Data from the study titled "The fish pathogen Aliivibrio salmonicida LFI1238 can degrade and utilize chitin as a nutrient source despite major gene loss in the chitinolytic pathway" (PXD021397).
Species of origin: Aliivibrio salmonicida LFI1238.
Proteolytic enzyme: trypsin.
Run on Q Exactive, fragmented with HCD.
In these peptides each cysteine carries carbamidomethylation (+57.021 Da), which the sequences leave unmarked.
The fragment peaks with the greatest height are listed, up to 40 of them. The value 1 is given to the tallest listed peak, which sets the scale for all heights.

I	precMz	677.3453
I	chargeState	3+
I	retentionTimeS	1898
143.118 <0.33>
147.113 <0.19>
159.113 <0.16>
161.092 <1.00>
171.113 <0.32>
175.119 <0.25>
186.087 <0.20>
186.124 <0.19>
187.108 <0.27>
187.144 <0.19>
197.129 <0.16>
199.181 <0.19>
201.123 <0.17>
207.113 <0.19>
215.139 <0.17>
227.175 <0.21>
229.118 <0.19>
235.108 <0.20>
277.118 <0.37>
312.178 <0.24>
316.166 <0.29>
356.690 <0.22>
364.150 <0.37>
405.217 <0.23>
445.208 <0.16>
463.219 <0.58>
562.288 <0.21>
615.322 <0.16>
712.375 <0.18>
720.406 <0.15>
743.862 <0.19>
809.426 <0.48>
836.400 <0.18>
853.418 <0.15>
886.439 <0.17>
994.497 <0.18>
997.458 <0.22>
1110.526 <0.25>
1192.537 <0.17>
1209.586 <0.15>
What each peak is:
a_2: 159.113
y_2: 161.092
b_2: 187.108
b_3-H2O: 316.166
int SFE: 364.150
b_4-H2O: 445.208
b_4: 463.219
b_5: 562.288
b_14++: 743.862
b_16++: 836.400
Likeliest peptide: VSFEVEQGQ(+0.98)KGPQAANVVAA 0.30; VSFEVEQ(+0.98)GQKGPQAANVVAA 0.25; VSFEVEQGQKGPQ(+0.98)AANVVAA 0.25; VSFEVEQGQKGPQAAN(+0.98)VVAA 0.05
The fragments leave the site open.
Neutral mass: 2029.014 Da